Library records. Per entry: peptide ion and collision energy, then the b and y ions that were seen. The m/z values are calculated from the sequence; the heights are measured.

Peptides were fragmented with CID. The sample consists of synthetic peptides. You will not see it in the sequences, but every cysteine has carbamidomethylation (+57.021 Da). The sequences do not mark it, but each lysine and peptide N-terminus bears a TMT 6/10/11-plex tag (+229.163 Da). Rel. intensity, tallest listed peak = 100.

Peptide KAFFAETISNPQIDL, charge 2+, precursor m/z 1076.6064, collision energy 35
-----
585.324 41.8 y5+,
587.428 6.1 b1+,
627.368 12.2 b7++,
658.465 6.1 b2+,
683.910 12.2 b8++,
699.367 4.1 y6+,
727.426 17.3 b9++,
784.448 51.0 b10++,
786.399 4.1 y7+,
805.534 5.1 b3+,
832.974 21.4 b11++,
897.004 53.1 b12++,
899.483 5.1 y8+,
952.602 14.3 b4+,
953.546 51.0 b13++,
1000.531 6.1 y9+,
1011.059 100.0 b14++,
1023.639 9.2 b5+,
1152.682 15.3 b6+,
1253.729 12.2 b7+,
1347.679 3.1 y12+,
1366.813 30.6 b8+,
1453.846 17.3 b9+,
1567.888 59.2 b10+
-----

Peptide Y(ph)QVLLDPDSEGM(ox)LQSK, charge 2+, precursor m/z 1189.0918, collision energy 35
-----
376.276 2.0 y1+,
463.308 2.0 y2+,
473.200 2.0 b1+,
591.366 2.0 y3+,
601.258 3.0 b2+,
620.308 2.0 y9++,
700.327 7.0 b3+,
704.450 1.0 y4+,
813.411 9.0 b4+,
908.507 4.0 y6+,
926.495 15.0 b5+,
1037.550 1.0 y7+,
1041.522 100.0 b6+,
1124.582 25.0 y8+,
1138.575 2.0 b7+,
1239.609 1.0 y9+,
1253.602 16.0 b8+,
1336.662 62.0 y10+,
1451.689 9.0 y11+,
1469.676 2.0 b10+,
1564.773 3.0 y12+,
1677.857 3.0 y13+,
1786.817 2.0 b13+
-----

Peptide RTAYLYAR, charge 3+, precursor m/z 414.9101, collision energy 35
-----
175.119 41.0 y1+,
193.639 10.0 b1++,
205.113 2.0 y3++,
244.163 12.0 b2++,
246.156 13.0 y2+,
261.655 4.0 y4++,
279.682 8.0 b3++,
343.187 8.0 y5++,
361.213 16.0 b4++,
378.706 4.0 y6++,
386.271 9.0 b1+,
417.755 7.0 b5++,
429.229 2.0 y7++,
487.319 5.0 b2+,
499.287 86.0 b6++,
522.303 54.0 y4+,
534.806 100.0 b7++,
558.356 7.0 b3+,
685.367 12.0 y5+,
721.419 3.0 b4+,
756.404 9.0 y6+,
834.503 5.0 b5+,
857.452 3.0 y7+,
997.567 2.0 b6+
-----

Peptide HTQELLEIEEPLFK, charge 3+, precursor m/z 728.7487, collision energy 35
-----
298.671 1.0 b3++,
318.718 2.0 y3++,
363.193 4.0 b4++,
367.229 17.0 b1+,
376.276 59.0 y1+,
419.735 16.0 b5++,
431.765 4.0 y5++,
468.277 3.0 b2+,
476.277 16.0 b6++,
496.287 2.0 y6++,
523.344 41.0 y2+,
540.798 66.0 b7++,
552.829 3.0 y7++,
596.335 8.0 b3+,
597.340 43.0 b8++,
617.350 6.0 y8++,
636.428 12.0 y3+,
661.861 100.0 b9++,
673.892 6.0 y9++,
733.481 72.0 y4+,
774.909 11.0 b11++,
794.955 5.0 y11++,
831.451 39.0 b12++,
838.462 12.0 b5+,
858.985 5.0 y12++,
862.524 27.0 y5+,
904.985 23.0 b13++,
909.509 3.0 y13++,
951.546 21.0 b6+,
991.566 17.0 y6+,
1080.589 26.0 b7+,
1104.650 4.0 y7+,
1193.673 8.0 b8+,
1233.693 1.0 y8+,
1322.715 3.0 b9+,
1451.758 10.0 b10+
-----

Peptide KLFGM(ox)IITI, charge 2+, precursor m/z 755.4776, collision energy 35
-----
452.805 3.0 b4++,
526.322 20.0 b5++,
582.864 51.0 b6++,
587.428 3.0 b1+,
639.406 100.0 b7++,
689.930 54.0 b8++,
700.512 3.0 b2+,
847.581 3.0 b3+,
904.602 1.0 b4+,
1051.637 2.0 b5+,
1164.722 2.0 b6+,
1277.806 2.0 b7+
-----

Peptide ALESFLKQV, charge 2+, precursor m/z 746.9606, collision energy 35
-----
301.207 17.0 b1+,
414.291 17.0 b2+,
432.281 1.0 y5++,
540.319 1.0 y7++,
543.334 41.0 b3+,
603.403 34.0 y3+,
624.392 100.0 b7++,
630.366 24.0 b4+,
688.421 87.0 b8++,
716.487 23.0 y4+,
777.434 15.0 b5+,
863.555 13.0 y5+,
890.518 20.0 b6+,
950.587 43.0 y6+,
1079.630 26.0 y7+,
1192.714 22.0 y8+,
1247.776 2.0 b7+
-----

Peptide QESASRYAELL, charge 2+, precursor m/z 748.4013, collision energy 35
-----
245.186 2.0 y2+,
358.229 12.0 b1+,
445.266 13.0 y4+,
487.271 21.0 b2+,
505.269 2.0 y9++,
526.272 7.0 b7++,
561.791 18.0 b8++,
574.303 9.0 b3+,
608.329 1.0 y5+,
626.312 100.0 b9++,
645.341 11.0 b4+,
682.854 68.0 b10++,
732.373 6.0 b5+,
764.430 3.0 y6+,
851.462 6.0 y7+,
888.474 3.0 b6+,
922.499 5.0 y8+,
1009.531 30.0 y9+,
1051.537 1.0 b7+,
1122.574 3.0 b8+,
1138.574 19.0 y10+,
1251.617 5.0 b9+
-----

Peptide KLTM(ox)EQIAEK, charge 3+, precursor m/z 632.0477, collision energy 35
-----
376.276 28.6 y1+,
401.284 14.3 b3++,
505.318 42.8 y2+,
539.323 14.3 b5++,
576.355 100.0 y3+,
603.352 85.7 b6++,
659.894 71.4 b7++,
689.440 42.8 y4+,
695.412 28.6 b8++,
759.934 28.6 b9++,
817.498 14.3 y5+
-----

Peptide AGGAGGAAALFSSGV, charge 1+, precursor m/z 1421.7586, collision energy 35
-----
415.250 3.0 b3+,
486.287 9.0 b4+,
543.309 11.0 b5+,
600.330 22.0 b6+,
671.367 44.0 b7+,
742.405 64.0 b8+,
813.442 91.0 b9+,
926.526 100.0 b10+,
1073.594 76.0 b11+,
1121.559 3.0 y14+,
1160.626 37.0 b12+,
1247.658 19.0 b13+,
1304.680 20.0 b14+
-----